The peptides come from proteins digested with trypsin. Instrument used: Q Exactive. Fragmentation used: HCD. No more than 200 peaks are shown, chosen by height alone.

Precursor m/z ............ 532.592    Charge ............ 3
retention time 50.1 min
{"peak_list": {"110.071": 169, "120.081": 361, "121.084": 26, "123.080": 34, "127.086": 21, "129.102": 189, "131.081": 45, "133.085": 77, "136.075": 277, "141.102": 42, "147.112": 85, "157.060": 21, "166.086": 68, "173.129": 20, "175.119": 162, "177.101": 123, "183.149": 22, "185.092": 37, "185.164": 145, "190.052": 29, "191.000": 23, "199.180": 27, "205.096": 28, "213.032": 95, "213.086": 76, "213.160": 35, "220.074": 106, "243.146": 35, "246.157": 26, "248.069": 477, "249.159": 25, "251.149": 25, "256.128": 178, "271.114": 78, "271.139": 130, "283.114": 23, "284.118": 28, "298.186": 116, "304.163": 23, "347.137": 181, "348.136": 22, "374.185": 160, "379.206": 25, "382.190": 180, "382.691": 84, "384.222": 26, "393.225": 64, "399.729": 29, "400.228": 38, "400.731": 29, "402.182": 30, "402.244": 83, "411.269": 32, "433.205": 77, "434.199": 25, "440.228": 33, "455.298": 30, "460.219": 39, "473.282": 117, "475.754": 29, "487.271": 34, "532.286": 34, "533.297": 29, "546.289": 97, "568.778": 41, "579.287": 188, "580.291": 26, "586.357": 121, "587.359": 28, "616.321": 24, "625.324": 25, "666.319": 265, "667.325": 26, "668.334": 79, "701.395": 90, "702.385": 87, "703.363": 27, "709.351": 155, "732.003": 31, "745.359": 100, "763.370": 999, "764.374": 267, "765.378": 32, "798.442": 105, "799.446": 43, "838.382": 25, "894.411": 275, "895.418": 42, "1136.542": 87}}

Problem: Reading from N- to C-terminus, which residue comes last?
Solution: Arginine, written R.

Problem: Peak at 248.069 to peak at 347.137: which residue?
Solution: That is a gap of 99.068, so it matches valine (V) (residue mass 99.068).

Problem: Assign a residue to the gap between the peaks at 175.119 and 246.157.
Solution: The distance between the peaks is 71.038, which fits the residue mass of alanine (A), 71.037.

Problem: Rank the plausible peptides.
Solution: SC[Carbamidomethyl]VIK[GG]MPSGEFAR
Confidence in the match: 0.99

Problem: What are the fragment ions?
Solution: {"120.081": "imm. F", "121.084": "imm. F iso1", "175.119": "y1+", "185.092": "internal PS", "185.164": "internal VI-CO", "213.160": "internal VI", "220.074": "a2+", "246.157": "y2+", "248.069": "b2+", "347.137": "b3+", "374.185": "internal K[GG]M", "382.190": "y7++", "382.691": "y7++ iso1", "393.225": "y3+", "455.298": "internal VIK[GG]", "460.219": "b4+", "487.271": "internal IK[GG]M", "568.778": "y9++", "579.287": "y5+", "580.291": "y5+ iso1", "616.321": "y10-H2O++", "625.324": "y10++", "666.319": "y6+", "667.325": "y6+ iso1", "745.359": "y7-H2O+", "763.370": "y7+", "764.374": "y7+ iso1", "765.378": "y7+ iso2", "894.411": "y8+", "895.418": "y8+ iso1", "1136.542": "y9+"}

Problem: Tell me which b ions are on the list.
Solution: b2, b3 and b4.

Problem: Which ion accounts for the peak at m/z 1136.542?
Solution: At m/z 1136.542 the ion is y9+, which denotes the last 9 residues (KMPSGEFAR), charge 1+.

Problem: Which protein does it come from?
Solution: Proliferating cell nuclear antigen (Pcna, P17918), residues 134 to 146.